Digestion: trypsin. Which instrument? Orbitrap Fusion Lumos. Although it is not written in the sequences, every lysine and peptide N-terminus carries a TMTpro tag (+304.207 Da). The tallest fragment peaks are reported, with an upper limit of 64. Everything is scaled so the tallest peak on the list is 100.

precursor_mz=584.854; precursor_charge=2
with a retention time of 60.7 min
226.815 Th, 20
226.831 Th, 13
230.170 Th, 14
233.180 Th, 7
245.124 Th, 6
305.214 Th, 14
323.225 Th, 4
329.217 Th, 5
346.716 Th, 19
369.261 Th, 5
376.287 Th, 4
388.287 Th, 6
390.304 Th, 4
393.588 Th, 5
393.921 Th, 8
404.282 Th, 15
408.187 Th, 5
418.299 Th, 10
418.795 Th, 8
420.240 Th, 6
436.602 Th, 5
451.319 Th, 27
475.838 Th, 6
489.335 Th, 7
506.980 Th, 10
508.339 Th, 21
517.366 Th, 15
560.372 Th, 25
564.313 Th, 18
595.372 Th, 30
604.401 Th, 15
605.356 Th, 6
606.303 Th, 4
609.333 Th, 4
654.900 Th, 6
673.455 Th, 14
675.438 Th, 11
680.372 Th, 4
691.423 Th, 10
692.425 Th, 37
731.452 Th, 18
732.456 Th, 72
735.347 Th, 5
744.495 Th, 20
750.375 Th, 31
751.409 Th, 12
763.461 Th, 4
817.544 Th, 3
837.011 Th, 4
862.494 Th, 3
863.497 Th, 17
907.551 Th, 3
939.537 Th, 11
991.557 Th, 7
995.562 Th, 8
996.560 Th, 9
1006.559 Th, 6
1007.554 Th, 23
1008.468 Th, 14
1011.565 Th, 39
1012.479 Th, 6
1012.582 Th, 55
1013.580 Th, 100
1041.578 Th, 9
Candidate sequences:
- LAAIAYSR (90%)
Modifications: only the fixed ones
Calculated mass: 1167.6936 Da
Explained intensity: 14%
Bonds covered: 6 of 7
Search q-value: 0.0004
Neutral mass: 1167.693 Da
Fragment matches: 245.124 = y2-NH3+, 305.214 = intact tag, 390.304 = a1+, 408.187 = y3-NH3+, 418.299 = b1+, 489.335 = b2+, 560.372 = b3+, 609.333 = y5+, 673.455 = b4+, 680.372 = y6+, 744.495 = b5+, 751.409 = y7+, 907.551 = b6+
Probable second peptide in the scan: VLSAGMQAPSGK (3+, m/z 585.34): 451.319 = y1+, 508.339 = y2+, 517.366 = b2+, 595.372 = y3+, 604.401 = b3+, 675.438 = b4+, 692.425 = y4+, 732.456 = b5+, 763.461 = y5+, 863.497 = b6+, 991.557 = b7+